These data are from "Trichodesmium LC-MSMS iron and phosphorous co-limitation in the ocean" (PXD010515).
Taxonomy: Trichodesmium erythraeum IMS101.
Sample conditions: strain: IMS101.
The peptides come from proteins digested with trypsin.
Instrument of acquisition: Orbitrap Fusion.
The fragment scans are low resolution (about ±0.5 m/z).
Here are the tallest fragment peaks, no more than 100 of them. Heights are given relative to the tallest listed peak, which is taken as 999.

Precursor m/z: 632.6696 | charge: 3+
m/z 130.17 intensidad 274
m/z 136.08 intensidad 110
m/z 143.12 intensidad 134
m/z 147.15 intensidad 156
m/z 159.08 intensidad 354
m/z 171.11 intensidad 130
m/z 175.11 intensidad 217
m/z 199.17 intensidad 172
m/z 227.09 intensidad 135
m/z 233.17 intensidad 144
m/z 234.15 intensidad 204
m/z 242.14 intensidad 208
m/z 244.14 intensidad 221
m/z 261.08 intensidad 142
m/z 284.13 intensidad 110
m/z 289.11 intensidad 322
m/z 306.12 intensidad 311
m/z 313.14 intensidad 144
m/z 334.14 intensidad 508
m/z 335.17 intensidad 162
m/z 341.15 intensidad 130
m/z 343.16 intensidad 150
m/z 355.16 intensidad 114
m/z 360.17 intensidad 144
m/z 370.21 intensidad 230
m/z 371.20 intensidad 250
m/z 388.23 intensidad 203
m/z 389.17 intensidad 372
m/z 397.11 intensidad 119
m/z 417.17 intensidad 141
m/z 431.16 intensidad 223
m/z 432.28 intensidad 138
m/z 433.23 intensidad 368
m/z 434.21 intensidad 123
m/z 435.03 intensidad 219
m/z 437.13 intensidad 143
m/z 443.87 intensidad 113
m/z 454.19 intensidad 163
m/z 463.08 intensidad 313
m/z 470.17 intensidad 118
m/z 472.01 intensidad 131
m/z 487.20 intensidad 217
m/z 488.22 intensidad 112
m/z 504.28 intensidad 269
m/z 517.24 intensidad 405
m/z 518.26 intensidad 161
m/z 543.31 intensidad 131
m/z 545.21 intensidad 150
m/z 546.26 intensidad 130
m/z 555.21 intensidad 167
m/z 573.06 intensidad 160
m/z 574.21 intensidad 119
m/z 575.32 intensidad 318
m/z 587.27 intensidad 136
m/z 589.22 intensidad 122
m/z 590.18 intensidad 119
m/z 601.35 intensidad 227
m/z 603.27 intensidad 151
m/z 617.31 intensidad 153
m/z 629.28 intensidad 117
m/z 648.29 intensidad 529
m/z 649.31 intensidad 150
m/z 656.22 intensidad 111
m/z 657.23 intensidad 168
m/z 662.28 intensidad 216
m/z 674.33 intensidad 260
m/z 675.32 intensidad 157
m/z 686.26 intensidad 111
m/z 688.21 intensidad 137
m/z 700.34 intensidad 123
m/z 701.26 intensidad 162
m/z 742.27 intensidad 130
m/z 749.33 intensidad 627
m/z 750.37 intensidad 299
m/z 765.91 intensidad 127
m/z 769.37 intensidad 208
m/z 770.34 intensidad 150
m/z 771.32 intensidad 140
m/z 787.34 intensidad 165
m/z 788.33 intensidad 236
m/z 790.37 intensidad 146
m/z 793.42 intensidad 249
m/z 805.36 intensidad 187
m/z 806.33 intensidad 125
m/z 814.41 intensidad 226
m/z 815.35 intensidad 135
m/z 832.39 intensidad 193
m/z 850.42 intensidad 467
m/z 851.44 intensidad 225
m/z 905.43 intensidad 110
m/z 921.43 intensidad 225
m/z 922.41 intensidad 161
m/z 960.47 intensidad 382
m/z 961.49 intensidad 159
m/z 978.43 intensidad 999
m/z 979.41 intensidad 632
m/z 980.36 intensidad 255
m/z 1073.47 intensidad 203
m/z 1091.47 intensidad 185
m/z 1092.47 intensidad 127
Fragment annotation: 147.15 y1 +K; 388.23 y3 +QL; 517.24 y4 +E; 648.29 y5 +M; 749.33 y6 +T; 850.42 y7 +T; 921.43 y8 +A; 978.43 y9 +G; 1091.47 y10 +I; 334.14 b2 +WF; 433.23 b3 +V; 504.28 b4 +A; 805.36 b7 +STI; 242.14 y2-H2O; 370.21 y3-H2O; 371.20 y3-NH3; 832.39 y7-H2O; 674.33 b6-H2O; 306.12 a2; 159.08 Imm-W; 434.21 b3 isotope; 518.26 y4 isotope; 649.31 y5 isotope; 750.37 y6 isotope; 806.33 b7 isotope; 851.44 y7 isotope; 922.41 y8 isotope; 979.41 y9 isotope; 1092.47 y10 isotope
Peptide: WFVASTIIGATTMEQLK 99%
PTMs: none
Theoretical neutral mass: 1894.9863 Da
Precursor error: +0.4 ppm
Matched intensity: 43%
Bonds covered: 12 of 16
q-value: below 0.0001
From protein: Protein tas (Tery_2669, Q111G2)
Observed mass: 1894.987 Da